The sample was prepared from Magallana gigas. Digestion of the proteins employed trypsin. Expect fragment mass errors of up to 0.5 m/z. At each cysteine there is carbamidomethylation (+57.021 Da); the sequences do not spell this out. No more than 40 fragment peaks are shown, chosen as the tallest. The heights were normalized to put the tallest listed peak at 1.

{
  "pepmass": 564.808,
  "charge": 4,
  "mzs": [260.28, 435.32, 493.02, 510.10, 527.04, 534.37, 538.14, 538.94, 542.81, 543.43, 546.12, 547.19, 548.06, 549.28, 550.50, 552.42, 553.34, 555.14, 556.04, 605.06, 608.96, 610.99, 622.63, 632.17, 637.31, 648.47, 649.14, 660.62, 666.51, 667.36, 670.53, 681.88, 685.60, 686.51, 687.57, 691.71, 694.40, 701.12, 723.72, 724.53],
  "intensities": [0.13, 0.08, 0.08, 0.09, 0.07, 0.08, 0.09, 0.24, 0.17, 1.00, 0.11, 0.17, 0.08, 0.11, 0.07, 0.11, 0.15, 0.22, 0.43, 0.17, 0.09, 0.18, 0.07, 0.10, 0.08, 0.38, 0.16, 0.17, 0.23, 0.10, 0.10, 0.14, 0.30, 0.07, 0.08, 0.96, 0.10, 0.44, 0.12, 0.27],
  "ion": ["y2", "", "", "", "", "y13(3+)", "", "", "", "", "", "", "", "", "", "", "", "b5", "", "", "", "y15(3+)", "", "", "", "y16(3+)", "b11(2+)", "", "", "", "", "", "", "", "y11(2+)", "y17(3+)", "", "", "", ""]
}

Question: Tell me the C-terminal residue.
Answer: Lysine, i.e. K.

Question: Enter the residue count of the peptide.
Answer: The peptide has 19 residues.

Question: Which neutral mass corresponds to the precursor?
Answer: It comes to 2255.203 Da, via (m/z − 1.00728) × 4.

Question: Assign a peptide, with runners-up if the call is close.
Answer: SPELQTNLEKREEILSELK 99%

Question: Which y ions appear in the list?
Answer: y2, y11, y13, y15, y16 and y17.

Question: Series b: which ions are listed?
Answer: b5 and b11.

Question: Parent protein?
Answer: Mitochondrial proton/calcium exchanger protein (A0A8W8IU57), residues 734 to 752 (other genes whose proteins hold it: 3).